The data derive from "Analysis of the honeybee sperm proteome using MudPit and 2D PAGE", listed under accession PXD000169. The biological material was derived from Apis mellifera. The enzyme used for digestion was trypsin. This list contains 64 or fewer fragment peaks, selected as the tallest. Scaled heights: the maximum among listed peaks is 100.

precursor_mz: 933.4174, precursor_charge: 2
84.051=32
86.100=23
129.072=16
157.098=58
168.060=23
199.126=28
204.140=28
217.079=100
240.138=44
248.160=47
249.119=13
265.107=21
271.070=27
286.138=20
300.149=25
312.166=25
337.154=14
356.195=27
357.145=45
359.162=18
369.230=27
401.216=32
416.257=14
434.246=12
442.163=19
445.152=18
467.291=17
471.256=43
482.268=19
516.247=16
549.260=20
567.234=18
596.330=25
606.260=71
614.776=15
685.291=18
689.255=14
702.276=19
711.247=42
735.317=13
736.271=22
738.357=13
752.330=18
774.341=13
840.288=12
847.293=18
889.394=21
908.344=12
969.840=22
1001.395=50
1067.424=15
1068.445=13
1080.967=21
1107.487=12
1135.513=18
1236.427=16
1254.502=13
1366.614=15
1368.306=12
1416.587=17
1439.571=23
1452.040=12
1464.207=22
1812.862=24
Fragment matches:
248.160 y2
549.260 y5
606.260 y6
735.317 y7
1366.614 y12
157.098 b2
286.138 b3
1236.427 y11-NH3
482.268 b5-H2O
Shortlist: {"GVETILEEMEEGGDETK": "90%"}
Elemental formula: C76H124N18O34S
Calculated mass: 1864.8248 Da
Matched intensity: 18%
Bonds covered: 7 of 16
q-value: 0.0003
Precursor neutral mass: 1864.820 Da
Order not shown by the fragments: G1-V2, T4-I5, L6-E10, G13-E15, T16-K17